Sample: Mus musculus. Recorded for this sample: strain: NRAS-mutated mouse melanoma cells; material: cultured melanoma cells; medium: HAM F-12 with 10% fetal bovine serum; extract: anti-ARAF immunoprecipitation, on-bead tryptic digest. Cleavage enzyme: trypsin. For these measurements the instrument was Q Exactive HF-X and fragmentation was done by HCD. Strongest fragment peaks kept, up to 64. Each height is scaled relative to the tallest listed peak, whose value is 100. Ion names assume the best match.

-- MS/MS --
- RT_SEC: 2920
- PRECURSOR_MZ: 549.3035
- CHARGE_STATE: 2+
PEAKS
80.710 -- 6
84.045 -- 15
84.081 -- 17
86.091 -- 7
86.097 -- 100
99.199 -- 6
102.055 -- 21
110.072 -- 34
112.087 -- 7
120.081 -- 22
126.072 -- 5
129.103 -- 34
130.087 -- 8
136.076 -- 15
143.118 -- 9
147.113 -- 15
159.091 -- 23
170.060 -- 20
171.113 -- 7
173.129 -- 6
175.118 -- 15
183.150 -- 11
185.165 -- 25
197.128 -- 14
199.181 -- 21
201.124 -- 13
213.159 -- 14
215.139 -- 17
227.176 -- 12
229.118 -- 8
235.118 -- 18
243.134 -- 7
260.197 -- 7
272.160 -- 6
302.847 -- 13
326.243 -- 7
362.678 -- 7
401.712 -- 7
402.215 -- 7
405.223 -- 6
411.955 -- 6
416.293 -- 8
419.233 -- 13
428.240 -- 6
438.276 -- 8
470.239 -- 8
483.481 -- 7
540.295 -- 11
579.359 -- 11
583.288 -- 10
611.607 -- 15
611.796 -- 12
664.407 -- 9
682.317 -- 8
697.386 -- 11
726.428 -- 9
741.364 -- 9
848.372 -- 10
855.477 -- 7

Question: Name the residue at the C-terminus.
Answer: It is lysine (K).

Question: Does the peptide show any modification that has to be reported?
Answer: The answer is no.

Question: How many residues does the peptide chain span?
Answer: A total of 8 residues.

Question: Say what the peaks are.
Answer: 147.113 (y1 +K) | 416.293 (y3 +LR) | 579.359 (y4 +Y) | 726.428 (y5 +F) | 855.477 (y6 +E) | 428.240 (y6 2+) | 243.134 (b2 +EL) | 682.317 (b5 +EFY) | 129.103 (y1-H2O) | 130.087 (y1-NH3) | 419.233 (y6-H2O 2+) | 102.055 (a1) | 215.139 (a2) | 540.295 (p-H2O 2+) | 84.045 (E-H2O immonium) | 84.081 (K-NH3 immonium) | 86.097 (L/I immonium) | 112.087 (R-NH3 immonium) | 120.081 (F immonium) | 136.076 (Y immonium)

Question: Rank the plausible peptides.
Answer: ELEFYLRK - 98%

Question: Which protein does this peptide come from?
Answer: Small ribosomal subunit protein eS8 (Rps8, P62242), residues 194 to 201.

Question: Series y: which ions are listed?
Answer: y1, y3, y4, y5 and y6.